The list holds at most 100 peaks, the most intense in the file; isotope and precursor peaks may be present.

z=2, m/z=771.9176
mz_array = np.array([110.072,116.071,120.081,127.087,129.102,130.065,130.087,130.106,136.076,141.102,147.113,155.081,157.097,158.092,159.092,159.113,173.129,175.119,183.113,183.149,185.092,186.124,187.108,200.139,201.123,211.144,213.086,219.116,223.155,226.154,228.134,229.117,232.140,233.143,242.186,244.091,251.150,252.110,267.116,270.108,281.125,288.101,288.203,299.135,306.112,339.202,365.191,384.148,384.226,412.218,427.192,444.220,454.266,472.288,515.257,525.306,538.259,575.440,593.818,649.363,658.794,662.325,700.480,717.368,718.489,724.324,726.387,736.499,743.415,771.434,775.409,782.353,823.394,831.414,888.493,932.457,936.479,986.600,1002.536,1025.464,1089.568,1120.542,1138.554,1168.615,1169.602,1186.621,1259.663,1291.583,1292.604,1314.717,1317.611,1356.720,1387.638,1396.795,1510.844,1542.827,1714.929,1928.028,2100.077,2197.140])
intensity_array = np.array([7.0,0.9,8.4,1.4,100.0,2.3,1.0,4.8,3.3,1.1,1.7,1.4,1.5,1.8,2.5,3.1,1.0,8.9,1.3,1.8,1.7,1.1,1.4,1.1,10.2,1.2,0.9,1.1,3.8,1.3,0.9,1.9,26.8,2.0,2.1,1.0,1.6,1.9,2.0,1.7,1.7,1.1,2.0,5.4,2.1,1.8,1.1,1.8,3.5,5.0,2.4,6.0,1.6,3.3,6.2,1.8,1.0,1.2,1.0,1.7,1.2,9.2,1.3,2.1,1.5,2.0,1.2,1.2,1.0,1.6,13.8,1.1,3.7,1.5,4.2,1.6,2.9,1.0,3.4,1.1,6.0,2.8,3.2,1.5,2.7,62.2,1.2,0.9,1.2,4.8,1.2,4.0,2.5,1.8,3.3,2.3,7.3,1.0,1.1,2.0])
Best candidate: DLKPSNILFAPDGR (near certain, 99%)
PTMs: none | Chemical formula: C69H111N19O21 | Precursor mass error: +0.3 ppm | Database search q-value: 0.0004 | Order taken from the database: D1-L2, P11-D12
Identified fragments:
1186.621  y(11)
232.140  y(2)
775.409  y(7)
201.123  a(2)
662.325  y(6)
175.119  y(1)
120.081  imm. F
515.257  y(5)
444.220  y(4)
1089.568  y(10)
299.135  internal-PSN
412.218  internal-PSNI
1314.717  y(12)
888.493  y(8)
1002.536  y(9)
1169.602  y(11)-NH3
427.192  y(4)-NH3
1542.827  precursor
242.186  internal-LK
233.143  y(2) isotope
229.117  b(2)
339.202  b(3)-H2O
158.092  y(1)-NH3
525.306  internal-PSNIL
281.125  internal-PSN-H2O
185.092  internal-PS
270.108  internal-PDG
454.266  b(4)
157.097  internal-PS-CO
1168.615  y(11)-H2O
226.154  internal-KP
200.139  internal-NI-CO
593.818  y(11)(2+)
228.134  internal-NI
213.086  internal-PD

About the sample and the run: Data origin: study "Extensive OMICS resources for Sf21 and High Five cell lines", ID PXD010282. The study covers Spodoptera frugiperda and Trichoplusia ni. Experimental condition: strain: Sf21; material: cells; extract: tryptic peptides, high pH reversed-phase prefractionated; method: MaxQuant Andromeda peak list, HCD FTMS. Enzyme: trypsin. Fragment m/z values are singly charged equivalents where a charge could be assigned, and as recorded otherwise.